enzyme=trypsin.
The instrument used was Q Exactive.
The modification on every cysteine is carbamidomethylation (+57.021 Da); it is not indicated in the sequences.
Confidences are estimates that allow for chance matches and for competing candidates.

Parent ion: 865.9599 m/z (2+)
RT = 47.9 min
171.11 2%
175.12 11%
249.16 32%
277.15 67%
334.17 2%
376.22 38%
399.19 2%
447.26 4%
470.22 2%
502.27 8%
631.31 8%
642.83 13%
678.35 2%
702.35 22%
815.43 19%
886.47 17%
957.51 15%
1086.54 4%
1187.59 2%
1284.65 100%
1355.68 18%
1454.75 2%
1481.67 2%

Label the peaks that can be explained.
175.12 -> y1 +R | 502.27 -> y4 +AQQ | 631.31 -> y5 +E | 702.35 -> y6 +A | 815.43 -> y7 +L | 886.47 -> y8 +A | 957.51 -> y9 +A | 1086.54 -> y10 +E | 1187.59 -> y11 +T | 1284.65 -> y12 +P | 642.83 -> y12^2 | 1355.68 -> y13 +A | 678.35 -> y13^2 | 1454.75 -> y14 +V | 277.15 -> b2 +LY | 376.22 -> b3 +V | 447.26 -> b4 +A | 249.16 -> a2 | 171.11 -> int. VA | 334.17 -> int. YVA | 399.19 -> int. APTE | 470.22 -> int. PTEAA

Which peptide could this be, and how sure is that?
- LYVAPTEAALAEAQQR | 0.99